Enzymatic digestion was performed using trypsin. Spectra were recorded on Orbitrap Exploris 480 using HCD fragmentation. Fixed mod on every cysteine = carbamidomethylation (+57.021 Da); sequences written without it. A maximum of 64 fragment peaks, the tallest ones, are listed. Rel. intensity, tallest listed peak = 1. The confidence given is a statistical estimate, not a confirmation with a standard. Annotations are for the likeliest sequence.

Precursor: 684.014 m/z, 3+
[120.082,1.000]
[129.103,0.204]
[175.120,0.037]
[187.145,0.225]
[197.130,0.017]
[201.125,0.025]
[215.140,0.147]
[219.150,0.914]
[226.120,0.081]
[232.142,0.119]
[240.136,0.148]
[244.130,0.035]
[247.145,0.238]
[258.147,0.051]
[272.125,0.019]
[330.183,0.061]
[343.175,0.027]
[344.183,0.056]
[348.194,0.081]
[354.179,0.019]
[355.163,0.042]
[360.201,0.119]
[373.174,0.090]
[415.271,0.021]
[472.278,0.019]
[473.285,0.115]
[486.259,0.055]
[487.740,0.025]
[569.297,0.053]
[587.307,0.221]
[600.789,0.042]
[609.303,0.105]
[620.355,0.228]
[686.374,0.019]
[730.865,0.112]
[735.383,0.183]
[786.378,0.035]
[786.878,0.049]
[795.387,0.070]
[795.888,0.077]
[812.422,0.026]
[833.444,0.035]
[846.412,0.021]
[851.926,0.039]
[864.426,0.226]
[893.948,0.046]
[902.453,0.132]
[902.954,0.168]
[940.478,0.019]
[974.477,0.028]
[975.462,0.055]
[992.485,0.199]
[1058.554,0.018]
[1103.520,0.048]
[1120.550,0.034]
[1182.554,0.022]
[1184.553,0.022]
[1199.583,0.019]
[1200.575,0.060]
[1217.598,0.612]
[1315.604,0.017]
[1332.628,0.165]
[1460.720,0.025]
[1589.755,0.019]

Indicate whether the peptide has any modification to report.
None.

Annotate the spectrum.
- y1+ +R, 175.12
- y2+ +G, 232.14
- y3+ +Q, 360.20
- y4+ +L, 473.29
- y5+ +F, 620.36
- y6+ +D, 735.38
- y7+ +E, 864.43
- y8+ +Q, 992.49
- y9+ +Q, 1120.55
- y10+ +P, 1217.60
- y10++, 609.30
- y11+ +D, 1332.63
- y12+ +K, 1460.72
- y12++, 730.87
- y13+ +E, 1589.76
- y13++, 795.39
- y14++ +L, 851.93
- y15++ +T, 902.45
- b2+ +FV, 247.15
- b3+ +T, 348.19
- b7+, 833.44
- b9+ +PQ, 1058.55
- y3-NH3+, 343.18
- y7-H2O+, 846.41
- y8-H2O+, 974.48
- y8-NH3+, 975.46
- y8-H2O++, 487.74
- y9-NH3+, 1103.52
- y10-H2O+, 1199.58
- y10-NH3+, 1200.58
- y10-NH3++, 600.79
- y11-NH3+, 1315.60
- y13-H2O++, 786.38
- y13-NH3++, 786.88
- y15-NH3++, 893.95
- b3-H2O+, 330.18
- a2+, 219.15
- internal-TL-CO, 187.15
- internal-TL-H2O, 197.13
- internal-VT, 201.13
- internal-TL, 215.14
- internal-PQ, 226.12
- internal-EK-H2O, 240.14
- internal-KD, 244.13
- internal-EK, 258.15
- internal-TLE, 344.18
- internal-PQQ, 354.18
- internal-EKD-H2O, 355.16
- internal-EKD, 373.17
- internal-TLEK, 472.28
- internal-LEKD, 486.26
- F immonium, 120.08
- y13++ isotope, 795.89
- y15++ isotope, 902.95

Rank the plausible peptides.
FVTLEKDPQQEDFLQGR, 99%

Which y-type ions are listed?
y1, y2, y3, y4, y5, y6, y7, y8, y9, y10, y11, y12, y13, y14 and y15.

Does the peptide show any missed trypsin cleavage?
1: after K6.